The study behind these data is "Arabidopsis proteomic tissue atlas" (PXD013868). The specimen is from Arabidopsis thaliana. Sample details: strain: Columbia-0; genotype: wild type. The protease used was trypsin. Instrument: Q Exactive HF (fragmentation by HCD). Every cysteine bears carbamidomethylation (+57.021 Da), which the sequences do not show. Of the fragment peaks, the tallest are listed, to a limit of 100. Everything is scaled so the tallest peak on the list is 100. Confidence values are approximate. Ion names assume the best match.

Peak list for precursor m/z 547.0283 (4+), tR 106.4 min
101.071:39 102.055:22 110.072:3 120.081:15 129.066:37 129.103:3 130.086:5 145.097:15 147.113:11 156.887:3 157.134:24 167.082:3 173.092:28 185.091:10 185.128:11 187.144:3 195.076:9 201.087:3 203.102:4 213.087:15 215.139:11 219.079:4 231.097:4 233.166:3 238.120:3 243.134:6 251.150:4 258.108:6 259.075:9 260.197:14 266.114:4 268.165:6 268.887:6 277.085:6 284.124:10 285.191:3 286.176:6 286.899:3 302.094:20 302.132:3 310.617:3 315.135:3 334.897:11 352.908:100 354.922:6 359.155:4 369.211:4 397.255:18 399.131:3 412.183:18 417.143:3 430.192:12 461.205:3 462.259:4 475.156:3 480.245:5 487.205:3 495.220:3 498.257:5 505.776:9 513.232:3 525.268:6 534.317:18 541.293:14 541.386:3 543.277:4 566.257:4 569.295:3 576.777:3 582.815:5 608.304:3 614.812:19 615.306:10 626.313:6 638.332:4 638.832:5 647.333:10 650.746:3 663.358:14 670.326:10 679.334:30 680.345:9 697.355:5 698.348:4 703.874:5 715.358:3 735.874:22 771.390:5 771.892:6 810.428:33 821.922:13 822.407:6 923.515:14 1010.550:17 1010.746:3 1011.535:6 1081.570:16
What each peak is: 101.071 -> a2 | 102.055 -> Imm-E | 110.072 -> Imm-H | 120.081 -> Imm-F | 129.066 -> b2 | 129.103 -> y1-H2O | 130.086 -> y1-NH3 | 145.097 -> internal TA-CO | 147.113 -> y1 | 157.134 -> internal AL-CO | 173.092 -> internal TA | 185.128 -> internal AL | 187.144 -> internal LT-CO | 201.087 -> internal AE | 203.102 -> internal ET-CO | 213.087 -> internal ET-H2O | 215.139 -> internal LT | 219.079 -> internal M[Oxidation]A | 231.097 -> internal ET | 243.134 -> internal LE | 251.150 -> internal HL | 258.108 -> b3 | 259.075 -> internal EM[Oxidation]-H2O | 260.197 -> y2 | 268.165 -> internal TAL-H2O | 277.085 -> internal EM[Oxidation] | 284.124 -> internal AET-H2O | 286.176 -> internal TAL | 302.132 -> internal AET | 359.155 -> b4 | 397.255 -> y3 | 412.183 -> b5-H2O | 430.192 -> b5 | 461.205 -> internal ALEM[Oxidation] | 462.259 -> y7++ | 505.776 -> y8++ | 525.268 -> b6-H2O | 534.317 -> y4 | 541.293 -> y9++ | 543.277 -> b6 | 582.815 -> y10-CH4SO++ | 614.812 -> y10++ | 626.313 -> b7-H2O | 647.333 -> y11-CH4SO++ | 663.358 -> y5 | 670.326 -> y11-H2O++ | 679.334 -> y11++ | 680.345 -> b19+++ | 697.355 -> b8-H2O | 703.874 -> y12-CH4SO++ | 715.358 -> b8 | 735.874 -> y12++ | 771.390 -> y13++ | 771.892 -> y13++ iso1 | 810.428 -> y6 | 821.922 -> y14++ | 923.515 -> y7 | 1010.550 -> y8 | 1081.570 -> y9
Shortlist:
1. GAETALTALEM[Oxidation]ASLFEHHLK - 0.99
Modifications: oxidation on M11; Calculated mass: 2184.0885 Da; Cleavages seen: 18 of 19; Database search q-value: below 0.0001; Measured neutral mass: 2184.084 Da; Order not shown by the fragments: G1-A2